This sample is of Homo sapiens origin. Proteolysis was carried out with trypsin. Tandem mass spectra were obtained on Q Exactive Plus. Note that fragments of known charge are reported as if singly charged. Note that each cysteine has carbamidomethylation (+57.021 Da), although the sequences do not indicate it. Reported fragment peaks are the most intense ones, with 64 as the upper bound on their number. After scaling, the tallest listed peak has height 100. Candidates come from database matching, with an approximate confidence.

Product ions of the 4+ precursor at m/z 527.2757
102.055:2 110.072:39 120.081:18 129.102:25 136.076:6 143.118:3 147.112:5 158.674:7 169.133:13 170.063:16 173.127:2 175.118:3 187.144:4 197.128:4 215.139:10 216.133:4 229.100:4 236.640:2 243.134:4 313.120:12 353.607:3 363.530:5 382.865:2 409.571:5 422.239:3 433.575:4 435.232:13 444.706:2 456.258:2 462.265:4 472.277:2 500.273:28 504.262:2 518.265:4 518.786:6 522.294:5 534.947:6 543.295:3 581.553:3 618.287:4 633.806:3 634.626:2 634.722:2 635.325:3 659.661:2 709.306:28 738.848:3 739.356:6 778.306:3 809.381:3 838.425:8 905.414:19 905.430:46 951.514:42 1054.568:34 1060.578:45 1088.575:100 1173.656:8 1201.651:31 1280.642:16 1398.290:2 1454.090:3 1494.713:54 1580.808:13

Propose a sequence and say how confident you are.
{"HRLGPNYLHIPVNCPYR": 0.99}

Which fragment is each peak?
110.07 = Imm-H | 136.08 = Imm-Y | 169.13 = internal PV-CO | 175.12 = y1 | 197.13 = internal PV | 363.53 = b9+++ | 433.58 = b11+++ | 435.23 = y3 | 444.71 = y7-NH3++ | 709.31 = y5 | 838.43 = b7 | 905.43 = y7 | 951.51 = b8 | 1060.58 = a9 | 1088.58 = b9 | 1173.66 = a10 | 1201.65 = b10

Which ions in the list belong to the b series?
b7, b8, b9, b10 and b11.

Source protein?
Catalase (CAT, P04040), residues 364 to 380.

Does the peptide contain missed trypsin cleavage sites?
The chain stayed uncut after R2, which makes 1.

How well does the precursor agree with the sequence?
Error in ppm: -0.2 (calculated m/z 527.2758).